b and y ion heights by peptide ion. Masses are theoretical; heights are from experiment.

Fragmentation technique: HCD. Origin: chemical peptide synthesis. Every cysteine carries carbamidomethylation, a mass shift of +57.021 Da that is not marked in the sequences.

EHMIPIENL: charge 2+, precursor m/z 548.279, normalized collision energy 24
* 132.1019 33 <y1>
* 246.1448 56 <y2>
* 267.1088 7 <b2>
* 304.6467 6 <b5(2+)>
* 361.1887 4 <b6(2+)>
* 375.1874 11 <y3>
* 398.1493 28 <b3>
* 425.7100 16 <b7(2+)>
* 482.7315 23 <b8(2+)>
* 511.2333 100 <b4>
* 585.3243 43 <y5>
* 608.2861 18 <b5>
* 698.4083 3 <y6>
* 721.3702 57 <b6>
* 850.4128 65 <b7>
* 964.4557 53 <b8>

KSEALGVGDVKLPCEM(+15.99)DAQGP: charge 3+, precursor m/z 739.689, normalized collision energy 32
* 116.0706 66 <y1>
* 173.0921 100 <y2>
* 216.1343 2 <b2>
* 301.1506 5 <y3>
* 345.1768 2 <b3>
* 416.2140 4 <b4>
* 529.2980 10 <b5>
* 586.3195 7 <b6>
* 599.3455 6 <b12(2+)>
* 647.8719 2 <b13(2+)>
* 685.3879 13 <b7>
* 727.8872 2 <b14(2+)>
* 742.4094 5 <b8>
* 792.4085 3 <b15(2+)>
* 857.4363 13 <b9>
* 865.9262 1 <b16(2+)>
* 923.4397 9 <b17(2+)>
* 956.5048 10 <b10>
* 958.9583 3 <b18(2+)>
* 1022.9875 5 <b19(2+)>
* 1084.5997 3 <b11>
* 1197.6837 5 <b12>

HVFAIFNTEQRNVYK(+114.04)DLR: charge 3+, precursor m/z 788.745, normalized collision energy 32
* 175.1190 9 <y1>
* 237.1346 44 <b2>
* 288.2030 54 <y2>
* 384.2030 4 <b3>
* 403.2299 2 <y3>
* 455.2401 5 <b4>
* 568.3242 4 <b5>
* 645.3679 1 <y4>
* 653.3547 8 <y9(2+)>
* 768.3999 3 <y11(2+)>
* 808.4312 3 <y5>
* 825.4213 3 <y12(2+)>
* 898.9556 12 <y13(2+)>
* 955.4976 9 <y14(2+)>
* 991.0161 18 <y15(2+)>
* 1021.5425 3 <y7>
* 1039.0161 2 <b16(2+)>
* 1064.5503 100 <y16(2+)>
* 1114.0846 23 <y17(2+)>

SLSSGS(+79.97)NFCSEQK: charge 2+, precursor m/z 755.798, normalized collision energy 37
* 147.1128 59 <y1>
* 201.1234 100 <b2>
* 275.1714 32 <y2>
* 404.2140 14 <y3>
* 491.2460 56 <y4>
* 651.2767 75 <y5>
* 798.3451 38 <y6>
* 912.3880 19 <y7>

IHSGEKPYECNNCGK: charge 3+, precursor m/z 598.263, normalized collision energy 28
* 147.1128 3 <y1>
* 204.1343 3 <y2>
* 251.1503 49 <b2>
* 338.1823 7 <b3>
* 364.1649 3 <y3>
* 456.7323 3 <b8(2+)>
* 521.2536 3 <b9(2+)>
* 524.2463 3 <b5>
* 571.2237 10 <y9(2+)>
* 592.2508 55 <y5>
* 635.2712 4 <y10(2+)>
* 652.3413 3 <b6>
* 715.3119 1 <b12(2+)>
* 728.3032 19 <y12(2+)>
* 752.2814 4 <y6>
* 771.8192 100 <y13(2+)>
* 840.3487 6 <y14(2+)>
* 881.3240 6 <y7>
* 1141.4401 16 <y9>

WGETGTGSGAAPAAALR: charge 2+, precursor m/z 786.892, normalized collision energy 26
* 175.1190 11 <y1>
* 244.1080 17 <b2>
* 288.2030 8 <y2>
* 359.2401 13 <y3>
* 373.1506 32 <b3>
* 430.2773 8 <y4>
* 474.1983 19 <b4>
* 501.3144 4 <y5>
* 521.7856 2 <y12(2+)>
* 531.2198 10 <b5>
* 598.3671 100 <y6>
* 600.8202 16 <y14(2+)>
* 632.2675 12 <b6>
* 665.3415 10 <y15(2+)>
* 669.4042 50 <y7>
* 689.2889 5 <b7>
* 693.8522 7 <y16(2+)>
* 740.4413 21 <y8>
* 776.3210 7 <b8>
* 797.4628 69 <y9>
* 833.3424 3 <b9>
* 884.4948 41 <y10>
* 904.3795 8 <b10>
* 941.5163 94 <y11>
* 975.4166 17 <b11>
* 1042.5640 35 <y12>
* 1099.5854 56 <y13>
* 1143.5065 2 <b13>
* 1200.6332 34 <y14>
* 1214.5437 2 <b14>
* 1285.5808 2 <b15>
* 1329.6757 3 <y15>
* 1386.6971 8 <y16>
* 1398.6648 2 <b16>

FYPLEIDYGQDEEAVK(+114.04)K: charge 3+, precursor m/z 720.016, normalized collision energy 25
* 147.1128 7 <y1>
* 311.1390 17 <b2>
* 389.2507 7 <y2>
* 466.7378 3 <y7(2+)>
* 488.3191 6 <y3>
* 559.2778 3 <y9(2+)>
* 559.3562 9 <y4>
* 640.8095 4 <y10(2+)>
* 650.3184 4 <b5>
* 688.3988 9 <y5>
* 698.3230 9 <y11(2+)>
* 754.8650 9 <y12(2+)>
* 763.4025 3 <b6>
* 819.3863 9 <y13(2+)>
* 875.9283 4 <y14(2+)>
* 924.4547 100 <y15(2+)>
* 932.4683 9 <y7>
* 1005.9864 2 <y16(2+)>
* 1117.5483 8 <y9>
* 1280.6117 4 <y10>
* 1395.6387 7 <y11>
* 1508.7228 2 <y12>

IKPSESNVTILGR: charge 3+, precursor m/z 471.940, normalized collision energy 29
* 175.1190 6 <y1>
* 229.6579 3 <y4(2+)>
* 232.1404 17 <y2>
* 242.1863 11 <b2>
* 280.1818 2 <y5(2+)>
* 345.2245 53 <y3>
* 378.6980 3 <b7(2+)>
* 428.2322 2 <b8(2+)>
* 458.3085 60 <y4>
* 555.3137 1 <b5>
* 559.3562 100 <y5>
* 586.8171 12 <y11(2+)>
* 642.3457 3 <b6>
* 650.8646 3 <y12(2+)>
* 658.4246 10 <y6>
* 756.3887 30 <b7>
* 772.4676 2 <y7>
* 855.4570 8 <b8>
* 859.4996 3 <y8>
* 956.5048 5 <b9>
* 988.5422 3 <y9>
* 1069.5887 1 <b10>
* 1075.5742 4 <y10>

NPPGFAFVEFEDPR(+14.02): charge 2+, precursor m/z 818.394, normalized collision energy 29
* 212.1030 7 <b2>
* 286.1874 100 <y2>
* 309.1557 2 <b3>
* 513.2456 1 <b5>
* 584.2827 2 <b6>
* 677.3253 4 <y5>
* 712.8459 6 <y12(2+)>
* 761.3723 22 <y13(2+)>
* 806.3679 8 <y6>
* 830.4196 2 <b8>
* 905.4363 7 <y7>
* 1052.5048 11 <y8>
* 1123.5419 12 <y9>
* 1327.6317 6 <y11>
* 1350.6001 8 <b12>
* 1424.6844 29 <y12>